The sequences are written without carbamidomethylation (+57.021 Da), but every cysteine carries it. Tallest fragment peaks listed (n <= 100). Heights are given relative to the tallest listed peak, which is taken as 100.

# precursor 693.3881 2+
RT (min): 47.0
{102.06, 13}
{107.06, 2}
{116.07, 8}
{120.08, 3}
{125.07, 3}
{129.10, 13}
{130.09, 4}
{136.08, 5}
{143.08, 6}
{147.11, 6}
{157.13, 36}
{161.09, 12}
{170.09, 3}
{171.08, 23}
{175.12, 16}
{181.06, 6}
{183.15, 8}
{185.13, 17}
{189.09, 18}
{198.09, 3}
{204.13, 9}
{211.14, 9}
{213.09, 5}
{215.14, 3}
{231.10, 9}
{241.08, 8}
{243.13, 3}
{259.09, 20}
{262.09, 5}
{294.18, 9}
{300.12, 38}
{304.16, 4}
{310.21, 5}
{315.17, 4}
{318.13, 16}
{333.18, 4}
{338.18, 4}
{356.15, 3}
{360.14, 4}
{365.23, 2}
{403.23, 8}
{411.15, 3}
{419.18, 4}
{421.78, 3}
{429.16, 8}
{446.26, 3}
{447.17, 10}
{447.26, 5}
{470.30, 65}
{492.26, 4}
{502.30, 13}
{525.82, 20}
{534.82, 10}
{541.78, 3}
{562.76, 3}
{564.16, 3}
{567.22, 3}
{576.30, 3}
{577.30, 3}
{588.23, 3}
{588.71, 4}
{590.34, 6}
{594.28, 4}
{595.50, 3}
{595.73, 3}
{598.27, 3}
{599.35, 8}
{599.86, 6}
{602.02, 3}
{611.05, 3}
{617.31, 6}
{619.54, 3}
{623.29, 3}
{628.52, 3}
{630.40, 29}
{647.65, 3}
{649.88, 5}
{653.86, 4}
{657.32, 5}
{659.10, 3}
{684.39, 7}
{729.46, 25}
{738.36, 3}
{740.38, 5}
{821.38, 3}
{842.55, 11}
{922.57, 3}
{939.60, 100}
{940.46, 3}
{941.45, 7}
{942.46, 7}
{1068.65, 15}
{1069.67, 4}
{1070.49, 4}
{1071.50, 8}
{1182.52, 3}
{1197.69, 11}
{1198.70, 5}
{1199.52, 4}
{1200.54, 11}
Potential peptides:
  STEEPIVKVVER (high)
PTMs: none | Theoretical neutral mass: 1384.7562 Da | Matched intensity: 65% | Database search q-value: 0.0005 | Stretches of unproven order: none
Peak assignments:
939.60  y8
470.30  y8++
300.12  b3-H2O
630.40  y5
729.46  y6
171.08  b2-H2O
259.09  int. EE
525.82  y9-H2O++
189.09  b2
175.12  y1
318.13  b3
1068.65  y9
502.30  y4
102.06  imm E
161.09  a2
1197.69  y10
842.55  y7
447.17  b4
534.82  y9++
231.10  int. TE
211.14  int. PI
241.08  int. EE-H2O
403.23  y3
183.15  int. PI-CO
429.16  b4-H2O
599.35  y10++
590.34  y10-H2O++
649.88  y11++
310.21  int. PIV
213.09  int. TE-H2O
657.32  b6
360.14  int. TEE
419.18  a4
304.16  y2
738.36  b7-H2O
421.78  y7++
356.15  int. EEP
922.57  y8-NH3
365.23  y6++

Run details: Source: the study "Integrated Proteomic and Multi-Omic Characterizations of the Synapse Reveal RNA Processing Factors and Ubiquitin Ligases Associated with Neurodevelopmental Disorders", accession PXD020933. Organisms in this study: Homo sapiens and Mus musculus. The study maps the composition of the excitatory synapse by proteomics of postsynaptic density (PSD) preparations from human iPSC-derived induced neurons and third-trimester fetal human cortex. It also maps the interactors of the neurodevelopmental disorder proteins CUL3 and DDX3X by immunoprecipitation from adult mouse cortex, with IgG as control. Sample details: material: cortex; genotype: wild type; treatment: immunoprecipitation with anti-CUL3; time: adult; extract: immunoprecipitate. Proteins were cut into peptides with trypsin. Peptides were fragmented with HCD and the spectra were recorded on Q Exactive.